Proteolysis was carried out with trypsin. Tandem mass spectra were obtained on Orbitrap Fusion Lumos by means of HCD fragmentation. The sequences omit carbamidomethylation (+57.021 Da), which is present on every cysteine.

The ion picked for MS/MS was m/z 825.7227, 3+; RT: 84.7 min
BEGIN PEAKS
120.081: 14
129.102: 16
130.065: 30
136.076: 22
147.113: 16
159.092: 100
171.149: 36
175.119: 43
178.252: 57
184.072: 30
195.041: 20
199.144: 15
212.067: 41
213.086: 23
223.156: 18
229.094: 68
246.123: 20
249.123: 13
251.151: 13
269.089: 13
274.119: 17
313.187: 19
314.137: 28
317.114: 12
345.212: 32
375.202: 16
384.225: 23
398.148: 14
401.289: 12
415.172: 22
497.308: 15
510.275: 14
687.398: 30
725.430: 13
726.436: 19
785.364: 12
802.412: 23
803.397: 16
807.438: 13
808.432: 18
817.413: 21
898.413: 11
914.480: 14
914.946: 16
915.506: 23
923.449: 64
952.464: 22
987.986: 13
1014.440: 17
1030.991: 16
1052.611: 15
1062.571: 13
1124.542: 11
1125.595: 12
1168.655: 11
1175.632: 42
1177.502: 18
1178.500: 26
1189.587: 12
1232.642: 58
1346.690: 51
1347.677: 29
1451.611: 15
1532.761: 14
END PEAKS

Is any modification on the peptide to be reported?
None.

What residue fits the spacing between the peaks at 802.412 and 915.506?
Spacing 113.094 -> leucine or isoleucine (L/I), residue mass 113.084.

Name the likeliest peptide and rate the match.
NNWSGAPDTWNGPYLDRWPTK, firm, 99%

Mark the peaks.
y1 +K: 147.11
y3 +PT: 345.21
y5 +RW: 687.40
y6 +D: 802.41
y7 +L: 915.51
y9 +PY: 1175.63
y10 +G: 1232.64
y11 +N: 1346.69
y12 +W: 1532.76
y13 2+ +T: 817.41
y15 2+ +PD: 923.45
y18 2+ +SGA: 1030.99
b2 +NN: 229.09
b3 +W: 415.17
y1-H2O: 129.10
y15-NH3 2+: 914.95
b2-NH3: 212.07
b3-NH3: 398.15
internal PD: 213.09
internal WS-CO: 246.12
internal WS: 274.12
internal PDT: 314.14
immonium Y: 136.08
immonium W: 159.09

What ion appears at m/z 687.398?
It is y5 at m/z 687.398: the last 5 residues (RWPTK), charge 1+.

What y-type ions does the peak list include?
y1, y3, y5, y6, y7, y9, y10, y11, y12, y13, y15 and y18.

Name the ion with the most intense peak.
For m/z 159.092, the assignment is immonium W: the immonium ion of tryptophan.